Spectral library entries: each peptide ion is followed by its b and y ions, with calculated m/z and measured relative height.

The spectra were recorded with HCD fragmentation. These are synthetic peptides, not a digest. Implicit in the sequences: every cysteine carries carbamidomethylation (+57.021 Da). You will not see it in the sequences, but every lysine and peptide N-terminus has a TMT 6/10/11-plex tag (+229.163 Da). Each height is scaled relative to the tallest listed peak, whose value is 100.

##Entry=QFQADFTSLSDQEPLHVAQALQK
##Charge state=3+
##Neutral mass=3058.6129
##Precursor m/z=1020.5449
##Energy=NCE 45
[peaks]
120.081  36 Imm-F
358.229  63 b1
376.276  55 y1
504.334  27 y2
505.297  28 b2
617.418  21 y3
633.356  39 b3
688.456  21 y4
704.393  20 b4
816.514  6 y5
819.420  100 b5
887.551  26 y6
966.488  22 b6
986.620  7 y7
1067.536  15 b7
1154.568  12 b8
1469.711  7 b11

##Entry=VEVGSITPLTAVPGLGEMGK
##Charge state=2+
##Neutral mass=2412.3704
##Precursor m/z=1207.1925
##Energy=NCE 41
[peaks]
329.239  69 b1
376.276  38 y1
433.297  32 y2
458.281  100 b2
557.350  37 b3
564.338  26 y3
614.371  34 b4
693.380  9 y4
701.403  76 b5
750.402  28 y5
814.487  38 b6
863.486  15 y6
915.535  42 b7
920.507  13 y7
1017.560  88 y8
1125.672  12 b9

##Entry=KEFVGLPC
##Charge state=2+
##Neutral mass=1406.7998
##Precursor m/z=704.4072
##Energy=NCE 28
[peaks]
179.048  6 y1
276.101  100 y2
389.185  3 y3
481.807  9 b4^2
510.318  18 b5^2
566.860  85 b6^2
587.428  2 b1
615.387  7 b7^2
716.471  2 b2
863.539  1 b3
962.608  4 b4
1019.629  6 b5
1132.713  28 b6

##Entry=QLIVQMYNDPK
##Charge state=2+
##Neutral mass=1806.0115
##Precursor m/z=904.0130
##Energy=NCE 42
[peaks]
358.229  71 b1
376.276  18 y1
471.313  59 b2
473.328  100 y2
584.397  31 b3
588.355  1 y3
683.465  11 b4
811.524  8 b5
942.564  2 b6

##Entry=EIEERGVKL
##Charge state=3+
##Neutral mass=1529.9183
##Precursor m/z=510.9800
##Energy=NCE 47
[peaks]
132.102  7 y1
359.213  100 b1
401.279  9 y5^2
443.745  8 b5^2
465.800  16 y6^2
472.297  58 b2
489.360  48 y2
521.790  5 b7^2
530.322  8 y7^2
586.864  8 y8^2
588.428  9 y3
601.339  58 b3
645.450  28 y4
730.382  23 b4
1042.573  5 b7

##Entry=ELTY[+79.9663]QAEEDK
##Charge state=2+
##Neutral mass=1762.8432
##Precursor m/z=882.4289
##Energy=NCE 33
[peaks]
359.213  62 b1
376.276  100 y1
472.297  38 b2
491.303  23 y2
573.345  23 b3
620.345  23 y3
749.388  18 y4
816.374  12 b4
820.425  21 y5
944.433  16 b5
948.484  12 y6
1015.470  13 b6
1144.512  11 b7
1191.513  10 y7
1273.555  10 b8
1292.561  20 y8
1388.582  31 b9
1405.645  16 y9